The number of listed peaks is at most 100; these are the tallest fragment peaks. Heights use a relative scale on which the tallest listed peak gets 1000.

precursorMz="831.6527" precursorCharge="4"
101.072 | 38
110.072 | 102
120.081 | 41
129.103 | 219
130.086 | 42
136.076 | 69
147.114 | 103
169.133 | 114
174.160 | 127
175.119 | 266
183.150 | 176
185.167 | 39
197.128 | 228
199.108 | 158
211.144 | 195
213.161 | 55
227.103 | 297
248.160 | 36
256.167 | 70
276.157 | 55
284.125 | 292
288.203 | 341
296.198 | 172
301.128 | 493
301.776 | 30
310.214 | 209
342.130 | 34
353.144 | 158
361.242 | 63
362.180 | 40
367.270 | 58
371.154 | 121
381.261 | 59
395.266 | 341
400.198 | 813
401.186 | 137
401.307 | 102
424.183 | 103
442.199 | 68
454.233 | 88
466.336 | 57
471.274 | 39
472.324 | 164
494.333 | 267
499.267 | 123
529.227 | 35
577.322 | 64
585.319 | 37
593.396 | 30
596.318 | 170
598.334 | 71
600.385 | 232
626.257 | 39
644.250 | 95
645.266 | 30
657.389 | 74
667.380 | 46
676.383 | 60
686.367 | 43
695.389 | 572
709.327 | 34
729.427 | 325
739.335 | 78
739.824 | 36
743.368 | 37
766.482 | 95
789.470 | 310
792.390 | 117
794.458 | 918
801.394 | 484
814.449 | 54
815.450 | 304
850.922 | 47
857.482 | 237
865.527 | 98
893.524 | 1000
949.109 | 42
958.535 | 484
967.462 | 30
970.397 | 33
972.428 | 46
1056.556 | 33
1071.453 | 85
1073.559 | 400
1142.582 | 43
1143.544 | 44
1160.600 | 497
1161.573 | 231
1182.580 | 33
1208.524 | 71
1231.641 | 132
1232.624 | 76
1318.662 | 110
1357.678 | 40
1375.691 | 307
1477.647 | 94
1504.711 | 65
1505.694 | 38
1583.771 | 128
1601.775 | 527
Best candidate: VPLVAPEDLRDDVIENAPTAHTEEYSGEEK
Certainty: 90%
Theoretical neutral mass: 3322.5841 Da
Error: -0.7 ppm
Cleavages seen: 9 of 29
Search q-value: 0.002
Order taken from the database: V1-P2, A5-A17, P18-A20, E23-E28
Annotated peaks: 197.128 b2 | 129.103 y1-H2O | 310.214 b3 | 169.133 a2 | 147.114 y1 | 110.072 imm H | 1477.647 y13 | 1071.453 y9 | 739.335 y13^2 | 1208.524 y10 | 136.076 imm Y | 276.157 y2 | 972.428 y26^3 | 130.086 y1-NH3 | 970.397 y8

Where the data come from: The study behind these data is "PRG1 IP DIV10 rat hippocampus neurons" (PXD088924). Sample species: Rattus norvegicus. The digesting enzyme was trypsin. Source instrument: Q Exactive HF-X. Note that fragments of known charge are reported as if singly charged.